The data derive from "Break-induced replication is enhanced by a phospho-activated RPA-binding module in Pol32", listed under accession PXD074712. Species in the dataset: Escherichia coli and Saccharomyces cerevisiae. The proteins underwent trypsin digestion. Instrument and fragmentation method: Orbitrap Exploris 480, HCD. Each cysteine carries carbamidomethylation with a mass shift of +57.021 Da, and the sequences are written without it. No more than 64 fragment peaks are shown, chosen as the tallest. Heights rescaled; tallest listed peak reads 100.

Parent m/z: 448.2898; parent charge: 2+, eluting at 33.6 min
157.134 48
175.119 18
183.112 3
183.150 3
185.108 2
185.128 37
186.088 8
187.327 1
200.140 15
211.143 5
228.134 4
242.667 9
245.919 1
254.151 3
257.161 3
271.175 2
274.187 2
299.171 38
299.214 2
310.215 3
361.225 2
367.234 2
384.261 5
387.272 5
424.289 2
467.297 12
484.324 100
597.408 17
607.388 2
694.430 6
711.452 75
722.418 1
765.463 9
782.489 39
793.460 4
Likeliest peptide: LANLPLVR
Confidence: 99%
Modifications: none
Precursor mass error: -0.0 ppm
Share of listed intensity explained: 94%
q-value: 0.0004
Precursor neutral mass: 894.565 Da
Residues the ladder does not order: none
Explained peaks:
a2	157.134
y1	175.119
int. LP-CO	183.150
b2	185.128
int. AN	186.088
int. NL-CO	200.140
int. LP	211.143
int. NL	228.134
y4(2+)	242.667
y2-NH3	257.161
a3	271.175
y2	274.187
b3	299.171
int. PLV	310.215
y3	387.272
y4-NH3	467.297
y4	484.324
y5	597.408
y6-NH3	694.430
y6	711.452
y7-NH3	765.463
y7	782.489